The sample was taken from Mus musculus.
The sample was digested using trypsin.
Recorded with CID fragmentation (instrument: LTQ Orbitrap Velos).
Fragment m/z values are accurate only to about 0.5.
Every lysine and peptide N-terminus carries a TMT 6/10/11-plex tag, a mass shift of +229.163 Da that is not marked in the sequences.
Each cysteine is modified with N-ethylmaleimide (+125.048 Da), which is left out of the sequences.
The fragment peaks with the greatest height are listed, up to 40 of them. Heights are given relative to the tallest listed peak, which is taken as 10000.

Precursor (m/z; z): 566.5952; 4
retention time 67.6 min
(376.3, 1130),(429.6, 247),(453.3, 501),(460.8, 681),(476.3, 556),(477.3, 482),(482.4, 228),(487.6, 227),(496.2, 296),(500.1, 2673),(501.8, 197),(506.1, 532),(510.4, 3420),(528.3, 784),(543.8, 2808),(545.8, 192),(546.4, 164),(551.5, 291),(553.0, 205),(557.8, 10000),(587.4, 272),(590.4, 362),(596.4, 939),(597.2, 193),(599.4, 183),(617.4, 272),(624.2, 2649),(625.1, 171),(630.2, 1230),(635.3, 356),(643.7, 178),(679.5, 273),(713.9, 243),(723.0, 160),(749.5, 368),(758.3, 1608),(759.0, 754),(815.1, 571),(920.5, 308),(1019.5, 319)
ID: SDLKAEALASAIASTK
How sure: high, 99%
Next best: none
PTMs: only the fixed ones; Calculated mass: 2262.3403 Da; Bond coverage: 5 of 15; Taxon: Mus musculus
Explained peaks: 376.3 y1+; 587.4 b7++; 617.4 y4-H2O+; 635.3 y4+; 679.5 b9++; 758.3 b11++; 815.1 b12++